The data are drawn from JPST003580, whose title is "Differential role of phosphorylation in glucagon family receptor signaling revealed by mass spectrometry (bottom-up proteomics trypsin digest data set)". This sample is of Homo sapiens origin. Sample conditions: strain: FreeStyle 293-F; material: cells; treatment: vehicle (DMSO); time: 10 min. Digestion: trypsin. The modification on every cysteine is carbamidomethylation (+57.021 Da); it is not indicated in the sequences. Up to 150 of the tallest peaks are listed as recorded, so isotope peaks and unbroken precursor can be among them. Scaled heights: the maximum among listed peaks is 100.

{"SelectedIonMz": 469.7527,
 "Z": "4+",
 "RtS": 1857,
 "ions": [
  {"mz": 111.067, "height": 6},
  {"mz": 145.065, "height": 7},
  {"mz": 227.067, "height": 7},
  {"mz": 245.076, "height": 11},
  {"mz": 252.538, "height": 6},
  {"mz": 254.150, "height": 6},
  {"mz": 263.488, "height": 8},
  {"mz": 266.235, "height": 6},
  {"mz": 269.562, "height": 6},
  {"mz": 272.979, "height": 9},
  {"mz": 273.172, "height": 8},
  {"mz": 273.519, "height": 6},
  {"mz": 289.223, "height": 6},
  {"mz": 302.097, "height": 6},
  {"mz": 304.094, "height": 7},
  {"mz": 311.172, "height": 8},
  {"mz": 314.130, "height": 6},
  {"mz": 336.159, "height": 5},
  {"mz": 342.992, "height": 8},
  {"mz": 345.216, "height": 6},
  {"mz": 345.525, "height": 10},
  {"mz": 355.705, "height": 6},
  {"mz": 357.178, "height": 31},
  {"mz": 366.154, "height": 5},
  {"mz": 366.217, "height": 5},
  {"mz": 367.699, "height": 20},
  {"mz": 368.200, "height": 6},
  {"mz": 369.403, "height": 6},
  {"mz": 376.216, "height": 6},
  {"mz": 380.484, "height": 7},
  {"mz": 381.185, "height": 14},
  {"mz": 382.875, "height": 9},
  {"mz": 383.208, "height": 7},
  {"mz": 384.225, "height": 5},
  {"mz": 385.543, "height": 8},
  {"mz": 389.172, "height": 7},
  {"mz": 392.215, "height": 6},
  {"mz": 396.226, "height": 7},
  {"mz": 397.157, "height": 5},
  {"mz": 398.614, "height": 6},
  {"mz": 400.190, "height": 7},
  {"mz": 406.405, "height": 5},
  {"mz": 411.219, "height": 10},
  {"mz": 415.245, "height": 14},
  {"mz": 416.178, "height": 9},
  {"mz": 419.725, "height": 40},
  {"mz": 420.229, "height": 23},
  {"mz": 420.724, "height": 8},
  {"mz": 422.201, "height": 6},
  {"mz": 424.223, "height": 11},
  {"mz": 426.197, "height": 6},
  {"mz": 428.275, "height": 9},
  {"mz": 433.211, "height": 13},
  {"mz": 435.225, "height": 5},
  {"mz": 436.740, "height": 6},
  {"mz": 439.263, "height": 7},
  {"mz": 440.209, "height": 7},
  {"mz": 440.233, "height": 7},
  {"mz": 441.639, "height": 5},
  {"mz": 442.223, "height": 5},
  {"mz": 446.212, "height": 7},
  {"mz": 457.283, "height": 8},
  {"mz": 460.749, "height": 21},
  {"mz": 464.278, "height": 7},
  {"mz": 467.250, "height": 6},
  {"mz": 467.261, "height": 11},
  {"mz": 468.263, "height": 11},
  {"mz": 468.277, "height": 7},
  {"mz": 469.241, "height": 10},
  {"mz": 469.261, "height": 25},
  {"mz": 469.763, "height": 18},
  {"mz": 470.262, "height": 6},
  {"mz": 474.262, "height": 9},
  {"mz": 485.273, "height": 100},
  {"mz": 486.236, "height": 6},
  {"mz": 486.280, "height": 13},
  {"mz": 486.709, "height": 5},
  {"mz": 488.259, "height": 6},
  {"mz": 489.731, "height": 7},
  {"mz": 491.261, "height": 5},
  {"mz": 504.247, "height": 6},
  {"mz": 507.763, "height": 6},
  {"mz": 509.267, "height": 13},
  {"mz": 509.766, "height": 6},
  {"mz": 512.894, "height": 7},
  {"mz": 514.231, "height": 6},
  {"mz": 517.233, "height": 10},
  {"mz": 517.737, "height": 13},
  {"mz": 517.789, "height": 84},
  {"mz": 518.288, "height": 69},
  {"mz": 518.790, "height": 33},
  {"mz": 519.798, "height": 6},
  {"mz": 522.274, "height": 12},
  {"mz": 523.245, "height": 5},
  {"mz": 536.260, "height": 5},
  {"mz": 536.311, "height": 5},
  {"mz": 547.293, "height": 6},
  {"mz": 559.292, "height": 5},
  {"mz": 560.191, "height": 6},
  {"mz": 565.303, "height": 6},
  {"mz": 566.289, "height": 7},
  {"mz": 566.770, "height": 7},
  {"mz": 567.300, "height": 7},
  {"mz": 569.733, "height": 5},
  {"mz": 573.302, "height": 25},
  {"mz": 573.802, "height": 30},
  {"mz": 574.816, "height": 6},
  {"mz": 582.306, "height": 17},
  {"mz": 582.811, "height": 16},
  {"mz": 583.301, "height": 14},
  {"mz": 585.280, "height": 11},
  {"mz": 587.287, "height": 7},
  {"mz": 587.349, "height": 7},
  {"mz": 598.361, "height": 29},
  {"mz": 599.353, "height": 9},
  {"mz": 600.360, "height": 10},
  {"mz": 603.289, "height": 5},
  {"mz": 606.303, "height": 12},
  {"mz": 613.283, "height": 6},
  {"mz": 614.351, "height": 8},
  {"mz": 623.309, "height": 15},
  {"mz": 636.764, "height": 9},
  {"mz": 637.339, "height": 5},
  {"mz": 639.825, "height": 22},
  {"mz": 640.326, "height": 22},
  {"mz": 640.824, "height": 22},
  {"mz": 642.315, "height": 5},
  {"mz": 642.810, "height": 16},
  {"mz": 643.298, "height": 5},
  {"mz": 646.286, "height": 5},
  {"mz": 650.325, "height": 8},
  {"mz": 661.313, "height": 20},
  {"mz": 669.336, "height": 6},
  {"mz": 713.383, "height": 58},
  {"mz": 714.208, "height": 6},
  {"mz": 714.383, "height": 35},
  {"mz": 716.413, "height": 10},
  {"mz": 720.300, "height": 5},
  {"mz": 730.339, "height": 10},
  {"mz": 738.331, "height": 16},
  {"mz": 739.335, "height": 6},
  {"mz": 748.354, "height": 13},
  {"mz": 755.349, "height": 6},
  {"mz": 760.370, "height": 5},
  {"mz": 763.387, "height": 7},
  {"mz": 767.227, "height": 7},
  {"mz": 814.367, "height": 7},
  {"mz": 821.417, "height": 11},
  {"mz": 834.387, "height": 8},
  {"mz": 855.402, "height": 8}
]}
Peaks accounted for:
mz,ion
485.27,b5
517.79,y8^2
518.29,y8^2 M+1
713.38,b7
419.73,y6^2
714.38,b7 M+1
518.79,y8^2 M+2
357.18,internal PTSA
573.80,y9-NH3^2
598.36,b6
573.30,y9-H2O^2
420.23,y6^2 M+1
640.82,y10^2 M+2
639.83,y10^2
640.33,y10^2 M+1
460.75,y7-NH3^2
367.70,y5-NH3^2
582.31,y9^2
582.81,y9^2 M+1
623.31,b12-NH3^2
583.30,y15^3
509.27,y8-NH3^2
486.28,b5 M+1
821.42,y6-NH3
467.26,b5-H2O
245.08,internal DE
345.53,y8^3
411.22,y6-NH3^2
428.28,y3
614.35,y4
396.23,b4-H2O
227.07,internal DE-H2O
470.26,internal PTSAL
376.22,y5^2
368.20,y5-NH3^2 M+1
509.77,y8-NH3^2 M+1
488.26,y12^3
Sequence: KPTSALDEPVSHWRPR [high, 99%]
Monoisotopic mass: 1874.9751 Da
Error: +3.5 ppm
Matched intensity: 50%
Cleavages seen: 10 of 15
Protein: Lipid scramblase CLPTM1L (CLPTM1L, Q96KA5)
Location: 158-173
Organism: Homo sapiens
Order taken from the database: P2-S4, P9-V10, R14-R16